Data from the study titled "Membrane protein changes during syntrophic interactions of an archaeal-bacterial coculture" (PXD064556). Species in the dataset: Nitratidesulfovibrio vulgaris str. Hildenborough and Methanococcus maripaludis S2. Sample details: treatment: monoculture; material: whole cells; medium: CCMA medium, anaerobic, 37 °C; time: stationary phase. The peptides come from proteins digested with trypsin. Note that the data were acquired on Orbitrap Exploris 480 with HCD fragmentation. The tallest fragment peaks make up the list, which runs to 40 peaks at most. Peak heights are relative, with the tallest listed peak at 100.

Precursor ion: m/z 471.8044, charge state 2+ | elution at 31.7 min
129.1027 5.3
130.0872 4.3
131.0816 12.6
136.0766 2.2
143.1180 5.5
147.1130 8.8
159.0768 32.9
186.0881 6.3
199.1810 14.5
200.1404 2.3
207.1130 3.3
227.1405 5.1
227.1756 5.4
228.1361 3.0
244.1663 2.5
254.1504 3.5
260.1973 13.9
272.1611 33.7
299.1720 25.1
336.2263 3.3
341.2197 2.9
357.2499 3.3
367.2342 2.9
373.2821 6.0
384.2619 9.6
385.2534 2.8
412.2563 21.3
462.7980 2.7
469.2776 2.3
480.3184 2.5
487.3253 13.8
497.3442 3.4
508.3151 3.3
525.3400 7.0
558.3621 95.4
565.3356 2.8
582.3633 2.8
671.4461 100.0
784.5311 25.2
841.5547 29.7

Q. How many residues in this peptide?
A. It contains 9 residues.

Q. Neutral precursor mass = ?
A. 941.594 Da [(m/z − 1.00728) × 2].

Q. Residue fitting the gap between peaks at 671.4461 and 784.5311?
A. Delta = 113.0850; match: leucine or isoleucine (L/I) (residue mass 113.0841).

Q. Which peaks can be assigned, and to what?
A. 671.4461 -> y6, 558.3621 -> y5, 272.1611 -> b3, 159.0768 -> b2, 841.5547 -> y8, 784.5311 -> y7, 299.1720 -> int(IAN), 412.2563 -> int(LIAN), 199.1810 -> int(LI-CO), 260.1973 -> y2, 487.3253 -> y4, 131.0816 -> a2, 147.1130 -> y1, 186.0881 -> int(AN), 373.2821 -> y3, 227.1756 -> int(LI), 129.1027 -> y1-H2O, 130.0872 -> y1-NH3, 254.1504 -> b3-H2O, 336.2263 -> y6++, 228.1361 -> int(NI), 341.2197 -> int(NIL), 367.2342 -> b4-H2O, 462.7980 -> precursor-H2O++, 244.1663 -> y4++, 200.1404 -> int(NI-CO)

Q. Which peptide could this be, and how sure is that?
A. {"TGLIANILK": "99%"}

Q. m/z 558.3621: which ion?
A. Ion: y5. m/z: 558.3621. Corresponds to the last 5 residues (ANILK), charge 1+.